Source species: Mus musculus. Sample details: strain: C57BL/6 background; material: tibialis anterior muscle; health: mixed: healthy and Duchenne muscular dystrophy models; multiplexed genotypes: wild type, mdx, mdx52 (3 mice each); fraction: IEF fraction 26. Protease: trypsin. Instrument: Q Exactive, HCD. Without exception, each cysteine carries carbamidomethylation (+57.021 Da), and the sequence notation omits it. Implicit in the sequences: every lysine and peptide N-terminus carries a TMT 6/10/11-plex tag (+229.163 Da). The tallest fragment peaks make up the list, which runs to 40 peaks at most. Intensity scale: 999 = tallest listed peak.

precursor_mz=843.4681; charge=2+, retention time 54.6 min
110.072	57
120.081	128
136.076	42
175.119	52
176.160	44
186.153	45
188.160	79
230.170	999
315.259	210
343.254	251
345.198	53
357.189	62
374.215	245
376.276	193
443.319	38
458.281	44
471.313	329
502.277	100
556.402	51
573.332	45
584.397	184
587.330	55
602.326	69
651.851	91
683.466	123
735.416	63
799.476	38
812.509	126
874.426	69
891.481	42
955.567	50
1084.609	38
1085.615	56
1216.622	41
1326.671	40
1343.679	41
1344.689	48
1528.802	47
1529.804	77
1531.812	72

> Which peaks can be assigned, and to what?
374.22 -> y3 +RAQ, 602.33 -> y5 +LD, 1343.68 -> y11, 343.25 -> b1 +I, 471.31 -> b2 +Q, 584.40 -> b3 +L, 955.57 -> b6 +LEE, 1084.61 -> b7 +E, 357.19 -> y3-NH3, 315.26 -> a1, 443.32 -> a2, 556.40 -> a3, 230.17 -> cleaved tag, 1344.69 -> y11 isotope

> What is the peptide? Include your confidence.
IQLLEEELDRAQ - very high

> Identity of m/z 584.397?
The m/z 584.397 peak is b3, meaning the first 3 residues (IQL), charge 1+.

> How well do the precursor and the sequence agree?
Taking 843.4672 as the calculated m/z, the error equals +1.1 ppm.